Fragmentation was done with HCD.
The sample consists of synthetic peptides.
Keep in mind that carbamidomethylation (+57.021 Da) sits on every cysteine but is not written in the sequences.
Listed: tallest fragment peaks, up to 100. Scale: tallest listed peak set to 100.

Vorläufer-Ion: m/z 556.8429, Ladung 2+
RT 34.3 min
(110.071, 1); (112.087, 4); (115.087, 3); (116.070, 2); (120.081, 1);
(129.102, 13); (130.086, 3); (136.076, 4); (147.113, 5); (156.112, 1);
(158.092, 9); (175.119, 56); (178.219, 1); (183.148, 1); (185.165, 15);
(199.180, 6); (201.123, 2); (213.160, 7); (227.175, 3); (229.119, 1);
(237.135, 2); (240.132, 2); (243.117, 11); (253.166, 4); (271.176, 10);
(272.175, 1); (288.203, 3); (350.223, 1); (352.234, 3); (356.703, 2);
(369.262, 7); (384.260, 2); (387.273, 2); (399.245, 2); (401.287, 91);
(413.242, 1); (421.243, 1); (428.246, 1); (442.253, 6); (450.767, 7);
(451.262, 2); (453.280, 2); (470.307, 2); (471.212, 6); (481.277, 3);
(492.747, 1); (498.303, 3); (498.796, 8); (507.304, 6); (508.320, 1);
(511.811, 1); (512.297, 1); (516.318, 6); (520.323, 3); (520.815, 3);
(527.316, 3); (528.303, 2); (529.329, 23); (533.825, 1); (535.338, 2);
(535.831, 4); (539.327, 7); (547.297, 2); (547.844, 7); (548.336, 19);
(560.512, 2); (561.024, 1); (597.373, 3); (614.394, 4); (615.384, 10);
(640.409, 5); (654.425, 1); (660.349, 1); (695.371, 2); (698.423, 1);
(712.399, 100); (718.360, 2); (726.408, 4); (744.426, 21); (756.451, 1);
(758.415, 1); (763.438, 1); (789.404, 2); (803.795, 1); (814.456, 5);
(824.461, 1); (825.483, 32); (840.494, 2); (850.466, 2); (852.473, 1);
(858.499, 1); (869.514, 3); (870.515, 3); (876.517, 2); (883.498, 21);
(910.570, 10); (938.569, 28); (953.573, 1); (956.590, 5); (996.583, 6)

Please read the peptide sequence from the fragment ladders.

Precursor at m/z 556.8429 and 2+, hence neutral mass 1111.671 Da.

y ladder, read from the C-terminal end, beginning with water plus a proton (19.018):
y1 175.119: +156.101 = R
y2 288.203: +113.084 = L/I
y3 401.287: +113.084 = L/I
y4 516.318: +115.031 = D
y5 615.384: +99.066 = V
y6 744.426: +129.042 = E
From: last y ion; to: whole peptide (MH+); difference: 368.25 = unidentified residues

b series from the N-terminal end, starting value H+ (1.007):
b2 213.160: +212.153 = a gap that could be L/I + V
b3 369.262: +156.102 = R
b4 498.303: +129.041 = E
b5 597.373: +99.070 = V
b6 712.399: +115.026 = D
b7 825.483: +113.084 = L/I
b8 938.569: +113.086 = L/I
Remaining mass between the last b ion and MH+ - H2O: 156.10 = R

The steps fix [212.153 Da]REVDLLR, where a mass stands for residues that they leave open. L = Leu or Ile.

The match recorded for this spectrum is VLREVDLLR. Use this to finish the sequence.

VL accounts for the 212.153 gap (calc. 212.152).
Calculated mass 1111.671 Da; observed 1111.671 Da.

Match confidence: 0.99
Peak assignments: 712.399 b6, 401.287 y3, 175.119 y1, 825.483 b7, 938.569 b8, 744.426 y6, 883.498 y7-17, 185.165 a2, 615.384 y5, 910.570 a8, 271.176 y2-17, 158.092 y1-17, 498.796 y8-17^2+, 369.262 b3, 213.160 b2, 450.767 y7^2+, 996.583 y8-17, 516.318 y4, 442.253 y7-17^2+, 507.304 y8^2+, 199.180 internal LL-28, 112.087 imm. R-17, 726.408 y6-18, 498.303 b4, 288.203 y2, 597.373 b5, 481.277 b4-17, 227.175 internal LL, 352.234 b3-17, 695.371 b6-17, 470.307 a4, 356.703 b6^2+, 201.123 internal EV-28, 384.260 y3-17, 229.119 internal EV, 413.242 b7^2+